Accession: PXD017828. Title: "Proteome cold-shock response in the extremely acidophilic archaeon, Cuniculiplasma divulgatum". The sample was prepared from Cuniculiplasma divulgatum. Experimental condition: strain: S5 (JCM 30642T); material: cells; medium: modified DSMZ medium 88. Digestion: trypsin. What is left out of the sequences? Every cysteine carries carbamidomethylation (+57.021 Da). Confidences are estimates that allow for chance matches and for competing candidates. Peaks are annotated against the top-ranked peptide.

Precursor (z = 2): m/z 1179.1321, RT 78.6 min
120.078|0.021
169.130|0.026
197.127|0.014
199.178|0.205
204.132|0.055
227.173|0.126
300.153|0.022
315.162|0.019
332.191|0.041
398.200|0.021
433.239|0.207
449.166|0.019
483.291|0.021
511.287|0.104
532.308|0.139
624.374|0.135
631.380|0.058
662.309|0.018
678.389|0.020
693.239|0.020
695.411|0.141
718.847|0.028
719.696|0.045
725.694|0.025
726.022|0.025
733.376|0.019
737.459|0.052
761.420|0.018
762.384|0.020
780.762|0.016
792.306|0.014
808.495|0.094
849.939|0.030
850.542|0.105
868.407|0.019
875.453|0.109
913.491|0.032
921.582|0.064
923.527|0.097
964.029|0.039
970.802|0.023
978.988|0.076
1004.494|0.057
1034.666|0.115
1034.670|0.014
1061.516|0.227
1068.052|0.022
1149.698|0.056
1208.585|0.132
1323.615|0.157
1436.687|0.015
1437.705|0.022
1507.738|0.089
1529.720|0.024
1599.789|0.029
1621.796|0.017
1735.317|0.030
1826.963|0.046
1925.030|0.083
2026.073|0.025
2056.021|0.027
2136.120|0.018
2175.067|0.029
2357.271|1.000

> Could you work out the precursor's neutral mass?
First m/z − 1.00728, then × 2: 2356.250 Da.

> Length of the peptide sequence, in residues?
The peptide has 22 residues.

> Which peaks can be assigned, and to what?
y2 +GK at 204.132, y3 +Q at 332.191, y4 +T at 433.239, y5 +V at 532.308, y6 +V at 631.380, y8 +DE at 875.453, y9 +E at 1004.494, y10 +G at 1061.516, y11 +F at 1208.585, y12 +D at 1323.615, y12²⁺ at 662.309, y13 +I at 1436.687, y13²⁺ at 718.847, y14 +A at 1507.738, b2 +LI at 227.173, b6 at 624.374, b7 +L at 737.459, b8 +I at 850.542, b9 +A at 921.582, b10 +I at 1034.666, b11 +D at 1149.698, b18 at 1925.030, b19 +T at 2026.073, y3-NH3 at 315.162, b20-H2O at 2136.120, a2 at 199.178, p at 2357.271, internal-PV at 197.127, internal-DFGE at 449.166, internal-PVSNL at 511.287, immonium F at 120.078

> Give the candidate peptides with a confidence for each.
LIPVSNLIAIDFGEDEVVTQGK
Reliability: secure

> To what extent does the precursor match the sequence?
m/z calculated: 1179.1336. Resulting error: -1.2 ppm.

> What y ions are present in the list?
y2, y3, y4, y5, y6, y8, y9, y10, y11, y12, y13 and y14.